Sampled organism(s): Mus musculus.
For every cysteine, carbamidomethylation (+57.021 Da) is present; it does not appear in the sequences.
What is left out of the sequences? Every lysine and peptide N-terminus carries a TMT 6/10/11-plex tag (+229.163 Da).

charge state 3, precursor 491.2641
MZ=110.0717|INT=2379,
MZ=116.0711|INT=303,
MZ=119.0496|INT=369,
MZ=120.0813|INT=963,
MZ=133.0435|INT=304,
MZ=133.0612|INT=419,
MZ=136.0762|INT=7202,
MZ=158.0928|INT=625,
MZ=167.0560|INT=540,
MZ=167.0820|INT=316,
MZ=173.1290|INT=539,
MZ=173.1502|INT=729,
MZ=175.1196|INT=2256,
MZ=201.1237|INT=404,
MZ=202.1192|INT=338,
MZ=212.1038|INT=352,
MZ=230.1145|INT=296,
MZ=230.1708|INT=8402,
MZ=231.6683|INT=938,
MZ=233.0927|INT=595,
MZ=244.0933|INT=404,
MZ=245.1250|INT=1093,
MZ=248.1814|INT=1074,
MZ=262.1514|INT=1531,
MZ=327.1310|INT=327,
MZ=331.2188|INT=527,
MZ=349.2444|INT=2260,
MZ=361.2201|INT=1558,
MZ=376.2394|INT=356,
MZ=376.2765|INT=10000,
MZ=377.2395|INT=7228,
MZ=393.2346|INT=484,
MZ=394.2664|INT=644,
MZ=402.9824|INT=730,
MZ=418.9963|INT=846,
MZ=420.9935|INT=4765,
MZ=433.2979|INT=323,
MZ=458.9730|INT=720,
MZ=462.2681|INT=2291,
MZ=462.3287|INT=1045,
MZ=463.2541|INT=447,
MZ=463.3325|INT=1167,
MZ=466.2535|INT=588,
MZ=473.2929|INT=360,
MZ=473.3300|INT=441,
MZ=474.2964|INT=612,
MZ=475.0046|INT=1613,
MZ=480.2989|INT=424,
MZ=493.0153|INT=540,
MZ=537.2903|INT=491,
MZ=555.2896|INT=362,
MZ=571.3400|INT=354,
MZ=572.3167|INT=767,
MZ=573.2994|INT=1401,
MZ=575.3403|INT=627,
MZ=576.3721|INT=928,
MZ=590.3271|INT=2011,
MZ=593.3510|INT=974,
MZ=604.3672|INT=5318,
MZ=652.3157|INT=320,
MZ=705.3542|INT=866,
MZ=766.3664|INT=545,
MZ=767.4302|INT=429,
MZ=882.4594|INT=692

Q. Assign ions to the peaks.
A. y1 +R = 175.1196 | y2 +S = 262.1514 | y3 +V = 361.2201 | y4 +T = 462.2681 | y5 +Q = 590.3271 | y6 +N[Deamidated] = 705.3542 | b1 +F = 377.2395 | b3 +IN = 604.3672 | b4 +Y = 767.4302 | b5 +N[Deamidated] = 882.4594 | y1-NH3 = 158.0928 | y2-NH3 = 245.1250 | y5-H2O = 572.3167 | y5-NH3 = 573.2994 | a1 = 349.2444 | a2 = 462.3287 | a3 = 576.3721 | int(TV-CO) = 173.1290 | int(TV) = 201.1237 | int(QT-CO) = 202.1192 | int(QT-H2O) = 212.1038 | int(QT) = 230.1145 | int(N[Deamidated]Q) = 244.0933 | imm. F = 120.0813 | imm. Y = 136.0762 | tag ion = 230.1708

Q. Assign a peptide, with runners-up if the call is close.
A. FINYN[Deamidated]QTVSR (99%)

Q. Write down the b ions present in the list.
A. b1, b3, b4 and b5.